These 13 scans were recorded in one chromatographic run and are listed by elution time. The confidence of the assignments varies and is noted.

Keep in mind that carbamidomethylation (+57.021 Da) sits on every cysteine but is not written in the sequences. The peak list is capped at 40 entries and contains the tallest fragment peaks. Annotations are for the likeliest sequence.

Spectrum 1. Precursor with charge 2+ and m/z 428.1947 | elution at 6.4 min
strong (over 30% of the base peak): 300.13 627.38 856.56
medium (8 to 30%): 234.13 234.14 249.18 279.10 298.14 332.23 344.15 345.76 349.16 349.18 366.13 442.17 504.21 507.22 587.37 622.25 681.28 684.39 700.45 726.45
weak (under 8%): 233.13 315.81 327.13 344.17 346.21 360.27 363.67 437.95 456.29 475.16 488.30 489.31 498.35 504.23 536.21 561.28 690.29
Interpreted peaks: no ion series assigned
Match: unidentified
Observed mass: 854.375 Da

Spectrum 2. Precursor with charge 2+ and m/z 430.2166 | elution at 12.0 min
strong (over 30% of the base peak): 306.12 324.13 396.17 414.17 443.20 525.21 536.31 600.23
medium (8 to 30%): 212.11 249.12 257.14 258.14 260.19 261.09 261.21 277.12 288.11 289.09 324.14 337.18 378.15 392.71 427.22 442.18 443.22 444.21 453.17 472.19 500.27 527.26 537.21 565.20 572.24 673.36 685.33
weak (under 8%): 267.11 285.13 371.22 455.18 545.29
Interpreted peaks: no ion series assigned
Match: unassigned
Observed mass: 858.419 Da

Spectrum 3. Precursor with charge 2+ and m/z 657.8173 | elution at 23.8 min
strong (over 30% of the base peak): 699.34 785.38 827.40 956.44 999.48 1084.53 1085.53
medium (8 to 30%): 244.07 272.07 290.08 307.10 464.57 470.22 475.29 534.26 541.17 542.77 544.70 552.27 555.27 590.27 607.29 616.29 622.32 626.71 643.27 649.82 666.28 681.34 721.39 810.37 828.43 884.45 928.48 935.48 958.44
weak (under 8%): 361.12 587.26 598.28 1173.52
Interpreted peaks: {"552.27": "y4", "699.34": "y5", "827.40": "y6", "956.44": "y7", "1084.53": "y8", "542.77": "y8^2", "607.29": "y9^2", "616.29": "b5", "681.34": "y5-H2O", "810.37": "y6-NH3", "534.26": "y8-NH3^2", "470.22": "b4-H2O", "598.28": "b5-H2O", "1085.53": "y8 13C"}
Match: TEKEQFTEFR - almost certain
Modified residues: none
Molecular formula: C58H87N15O20
Theoretical neutral mass: 1313.6252 Da
Backbone bonds with an ion: 6 of 9
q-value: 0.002
Protein match: Calumenin b (calub, A0A8C9X8M5)
Observed mass: 1313.620 Da
Order not shown by the fragments: T7-R10

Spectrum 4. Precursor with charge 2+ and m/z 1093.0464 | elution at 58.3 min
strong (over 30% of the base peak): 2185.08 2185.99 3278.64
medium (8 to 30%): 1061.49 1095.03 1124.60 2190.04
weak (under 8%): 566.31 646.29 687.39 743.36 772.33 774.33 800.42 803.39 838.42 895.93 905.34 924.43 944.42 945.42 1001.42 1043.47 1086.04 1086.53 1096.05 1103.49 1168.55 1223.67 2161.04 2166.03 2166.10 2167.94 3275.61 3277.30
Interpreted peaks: {"800.42": "y8", "1124.60": "y11", "1223.67": "y12", "646.29": "b6", "774.33": "b7", "1061.49": "b10", "944.42": "b9-H2O", "1043.47": "b10-H2O", "2185.08": "p", "945.42": "b9-H2O 13C"}
Match: LGCSLDQSTVPNINSVQGPAK - highly likely
Modified residues: only the fixed ones
Molecular formula: C91H153N27O33S
Theoretical neutral mass: 2184.0845 Da
Backbone bonds with an ion: 5 of 20
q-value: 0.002
Protein match: Dystroglycan 1 (dag1, A0A8C9ZED7)
Observed mass: 2184.078 Da
Order not shown by the fragments: L1-D6, S8-T9, P11-I13, N14-K21

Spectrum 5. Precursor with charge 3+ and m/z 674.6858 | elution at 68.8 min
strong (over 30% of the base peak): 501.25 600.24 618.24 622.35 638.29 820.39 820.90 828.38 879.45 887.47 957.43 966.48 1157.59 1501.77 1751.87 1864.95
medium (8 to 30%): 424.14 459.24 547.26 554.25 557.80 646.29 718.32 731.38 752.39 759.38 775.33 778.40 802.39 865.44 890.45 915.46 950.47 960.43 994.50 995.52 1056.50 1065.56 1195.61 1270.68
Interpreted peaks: {"752.39": "y6", "994.50": "y8", "820.39": "y13^2", "778.40": "b7", "915.46": "b8", "1157.59": "b10", "1270.68": "b11", "887.47": "a8"}
Match: GVILHEEHIELLTEDFK - highly likely
Modified residues: none
Molecular formula: C92H144N22O29
Theoretical neutral mass: 2021.0470 Da
Backbone bonds with an ion: 6 of 16
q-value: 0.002
Protein match: Biliverdin reductase A (blvra, A0A8C9XLC4)
Observed mass: 2021.036 Da
Order not shown by the fragments: G1-L4, H5-E7, L12-K17
Probably co-isolated: HTYDTPLEVSQEFGSAIK (3+), giving b5 618.24, y6 622.35, b7 828.38, y8 879.45, b8 957.43, y9 966.48

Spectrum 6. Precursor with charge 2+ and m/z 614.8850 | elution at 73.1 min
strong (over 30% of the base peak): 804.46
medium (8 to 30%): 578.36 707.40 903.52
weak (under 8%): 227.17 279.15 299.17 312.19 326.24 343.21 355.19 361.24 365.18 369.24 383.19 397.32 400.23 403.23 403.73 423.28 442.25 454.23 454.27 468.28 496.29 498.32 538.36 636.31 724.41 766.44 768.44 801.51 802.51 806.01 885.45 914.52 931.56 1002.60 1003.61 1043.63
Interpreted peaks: {"804.46": "y7", "903.52": "y8", "1002.60": "y9", "227.17": "b2", "326.24": "b3", "1003.61": "y9 13C"}
Match: ILVVNVLMLSK - less likely
Observed mass: 1227.755 Da

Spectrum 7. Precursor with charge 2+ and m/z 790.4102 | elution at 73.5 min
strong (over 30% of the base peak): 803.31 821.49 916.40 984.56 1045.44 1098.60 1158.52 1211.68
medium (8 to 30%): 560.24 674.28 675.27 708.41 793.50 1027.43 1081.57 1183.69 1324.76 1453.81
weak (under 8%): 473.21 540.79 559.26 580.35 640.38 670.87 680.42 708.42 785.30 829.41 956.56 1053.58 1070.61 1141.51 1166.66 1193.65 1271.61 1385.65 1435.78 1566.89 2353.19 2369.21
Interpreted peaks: {"708.41": "y5", "821.49": "y6", "984.56": "y7"}
Match: (pyro)-QNKNQYLLEYRK - less likely; (pyro)-QNKQNYLLEYRK - less likely
Observed mass: 1578.806 Da

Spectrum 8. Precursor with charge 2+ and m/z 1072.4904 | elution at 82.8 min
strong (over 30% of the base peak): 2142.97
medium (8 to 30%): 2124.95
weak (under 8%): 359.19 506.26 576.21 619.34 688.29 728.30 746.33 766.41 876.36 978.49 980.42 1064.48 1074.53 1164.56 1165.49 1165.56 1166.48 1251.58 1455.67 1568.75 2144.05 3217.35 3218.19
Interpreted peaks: {"359.19": "y3", "506.26": "y4", "619.34": "y5", "766.41": "y6", "978.49": "y8", "1164.56": "y10", "1251.58": "y11", "1455.67": "y13", "1568.75": "y14", "1165.49": "b11", "728.30": "b7-NH3", "2142.97": "p", "1165.56": "y10 13C"}
Match: QQASCLGFSGEPDFIFDPK selected as M+1 - highly likely
Modified residues: only the fixed ones
Molecular formula: C96H139N23O31S
Theoretical neutral mass: 2141.9728 Da
Backbone bonds with an ion: 9 of 18
Observed mass: 2142.966 Da (M+1 peak)
Order not shown by the fragments: Q1-C5, G7-F8, G10-E11, P12-D13, D17-K19

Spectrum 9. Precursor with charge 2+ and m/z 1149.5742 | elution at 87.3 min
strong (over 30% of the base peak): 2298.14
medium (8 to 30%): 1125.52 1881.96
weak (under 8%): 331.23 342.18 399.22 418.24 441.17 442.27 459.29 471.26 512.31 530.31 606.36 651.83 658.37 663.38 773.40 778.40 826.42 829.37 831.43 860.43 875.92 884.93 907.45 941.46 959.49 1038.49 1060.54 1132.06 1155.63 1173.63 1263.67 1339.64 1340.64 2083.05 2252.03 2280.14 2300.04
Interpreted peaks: {"959.49": "y7", "1060.54": "y8", "1173.63": "y9", "2083.05": "y17", "1125.52": "b10", "829.37": "y6-NH3", "1155.63": "y9-H2O", "2298.14": "p"}
Match: QSGIDHTLICLTLFCHNLR - about even
Observed mass: 2297.134 Da

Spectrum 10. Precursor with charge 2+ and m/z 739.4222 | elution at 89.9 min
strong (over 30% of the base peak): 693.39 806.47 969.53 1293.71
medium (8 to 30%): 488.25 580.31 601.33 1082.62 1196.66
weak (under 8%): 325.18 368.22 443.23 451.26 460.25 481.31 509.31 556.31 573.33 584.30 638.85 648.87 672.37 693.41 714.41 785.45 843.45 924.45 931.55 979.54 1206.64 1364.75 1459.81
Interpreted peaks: {"601.33": "y6", "672.37": "y7", "1196.66": "y12", "1293.71": "y13", "1364.75": "y14", "806.47": "b8", "584.30": "y6-NH3", "638.85": "y13-NH3^2", "325.18": "internal PLN"}
Match: LAPPLNVTAQATGPK - more likely than not
Observed mass: 1476.830 Da

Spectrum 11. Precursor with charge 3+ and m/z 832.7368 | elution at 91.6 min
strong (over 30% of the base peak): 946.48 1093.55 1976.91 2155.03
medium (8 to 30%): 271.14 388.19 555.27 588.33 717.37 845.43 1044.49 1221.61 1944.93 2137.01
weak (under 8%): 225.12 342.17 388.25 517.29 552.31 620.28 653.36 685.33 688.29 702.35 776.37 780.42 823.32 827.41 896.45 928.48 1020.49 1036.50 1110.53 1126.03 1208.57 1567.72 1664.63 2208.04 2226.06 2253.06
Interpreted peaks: {"388.25": "y3", "517.29": "y4", "588.33": "y5", "717.37": "y6", "845.43": "y7", "946.48": "y8", "1093.55": "y9", "1221.61": "y10", "2155.03": "y18", "2226.06": "y19", "271.14": "b3", "342.17": "b4", "552.31": "b6", "653.36": "b7", "896.45": "b9", "827.41": "y7-H2O", "928.48": "y8-H2O", "1020.49": "y17-H2O^2", "2137.01": "y18-H2O", "2208.04": "y19-H2O", "555.27": "internal PLTQD"}
Match: AQAAPLTQDFMTQFTQEAEQLK - almost certain
Modified residues: none
Molecular formula: C109H170N28O37S
Theoretical neutral mass: 2495.2002 Da
Backbone bonds with an ion: 13 of 21
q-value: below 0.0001
Protein match: Apolipoprotein A-IV (LOC116047179, A0A8C9X325)
Observed mass: 2495.189 Da
Order not shown by the fragments: A1-A3, P5-L6, Q8-D9, F10-T12, Q20-K22

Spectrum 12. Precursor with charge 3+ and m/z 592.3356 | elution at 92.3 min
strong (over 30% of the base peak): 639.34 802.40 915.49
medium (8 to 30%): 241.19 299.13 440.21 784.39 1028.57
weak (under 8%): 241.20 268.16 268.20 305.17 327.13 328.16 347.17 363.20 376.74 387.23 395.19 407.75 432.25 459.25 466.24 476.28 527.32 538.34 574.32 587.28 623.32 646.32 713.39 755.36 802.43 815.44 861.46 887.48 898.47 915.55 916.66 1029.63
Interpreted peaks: no ion series assigned
Match: unassigned
Observed mass: 1773.985 Da

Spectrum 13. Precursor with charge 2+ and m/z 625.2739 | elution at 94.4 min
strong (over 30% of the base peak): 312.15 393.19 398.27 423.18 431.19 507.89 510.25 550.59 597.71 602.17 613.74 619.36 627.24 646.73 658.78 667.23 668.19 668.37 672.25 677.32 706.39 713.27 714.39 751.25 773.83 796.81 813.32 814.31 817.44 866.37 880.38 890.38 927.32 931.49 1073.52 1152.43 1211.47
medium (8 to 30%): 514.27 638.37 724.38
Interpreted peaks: no ion series assigned
Match: no confident match
Observed mass: 1248.533 Da

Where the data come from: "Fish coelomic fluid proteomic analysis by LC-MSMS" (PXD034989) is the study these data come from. The enzyme used for digestion was trypsin. MS instrument: timsTOF Pro.